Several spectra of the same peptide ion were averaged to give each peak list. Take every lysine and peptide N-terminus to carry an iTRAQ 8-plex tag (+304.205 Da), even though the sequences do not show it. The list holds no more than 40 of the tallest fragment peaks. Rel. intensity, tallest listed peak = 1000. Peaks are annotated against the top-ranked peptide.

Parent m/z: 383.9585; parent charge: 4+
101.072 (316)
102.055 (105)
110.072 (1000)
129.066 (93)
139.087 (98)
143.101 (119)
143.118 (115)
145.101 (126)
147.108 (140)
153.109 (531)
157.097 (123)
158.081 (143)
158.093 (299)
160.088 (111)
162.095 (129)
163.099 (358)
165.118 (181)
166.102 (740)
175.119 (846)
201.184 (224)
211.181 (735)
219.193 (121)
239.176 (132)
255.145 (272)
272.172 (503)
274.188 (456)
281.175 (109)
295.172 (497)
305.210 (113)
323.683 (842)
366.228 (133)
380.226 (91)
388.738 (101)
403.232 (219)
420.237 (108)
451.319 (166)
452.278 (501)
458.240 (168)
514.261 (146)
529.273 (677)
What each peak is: 101.072 imm. Q, 102.055 imm. E, 110.072 imm. H, 158.093 y1-NH3, 175.119 y1, 274.188 y2, 295.172 b2++, 305.210 tag ion, 323.683 b3++, 380.226 b4++, 403.232 y3, 452.278 b1, 514.261 y4-NH3
First choice: FHGLQDQEVR
Match probability: 99%
Modifications: only the fixed ones | Formula: C60[13C]7H105N20[15N]O20 | Protein: Lysine--tRNA ligase, heat inducible (lysU, P0A8N5) | Location: 157-166

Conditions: The sample derives from Escherichia coli. Frag. method: HCD.